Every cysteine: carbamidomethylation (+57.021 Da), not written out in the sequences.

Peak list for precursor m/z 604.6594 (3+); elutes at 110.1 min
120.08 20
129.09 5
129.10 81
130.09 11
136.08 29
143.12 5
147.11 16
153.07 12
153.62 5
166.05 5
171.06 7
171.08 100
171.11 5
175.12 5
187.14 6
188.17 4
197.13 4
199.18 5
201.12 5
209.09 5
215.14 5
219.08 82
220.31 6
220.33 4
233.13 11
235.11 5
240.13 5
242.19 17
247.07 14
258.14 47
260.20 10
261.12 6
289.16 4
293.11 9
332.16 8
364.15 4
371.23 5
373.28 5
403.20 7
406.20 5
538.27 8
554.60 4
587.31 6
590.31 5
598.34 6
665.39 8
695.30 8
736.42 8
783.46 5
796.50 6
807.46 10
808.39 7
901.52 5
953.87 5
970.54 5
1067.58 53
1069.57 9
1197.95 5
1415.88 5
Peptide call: DMSGLLKPYAAYELIK
Conf.: very strong
Elemental formula: C84H134N18O24S | Calculated mass: 1810.9539 Da | Precursor mass error: +1.4 ppm | Share of listed intensity explained: 59% | Backbone bonds with an ion: 10 of 15 | Residues the ladder does not order: D1-M2, S3-L6, Y12-E13
Labelled peaks:
a2: 219.08
y1-H2O: 129.10
y9: 1067.58
SGL internal: 258.14
immonium Y: 136.08
y2-H2O: 242.19
y1: 147.11
b2: 247.07
y1-NH3: 130.09
y2: 260.20
y7: 807.46
y6: 736.42
PYAAYE internal: 695.30
PYA internal: 332.16
y5: 665.39
PYAA internal: 403.20
y3^2+: 187.14
y10^2+: 598.34
SGL-H2O internal: 240.13
SGLL internal: 371.23
y14^2+: 783.46
y8: 970.54
y3: 373.28
AYE internal: 364.15

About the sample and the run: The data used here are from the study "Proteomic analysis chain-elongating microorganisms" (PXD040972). The protein sample was treated with trypsin for digestion. Spectra were recorded on Q Exactive using HCD fragmentation.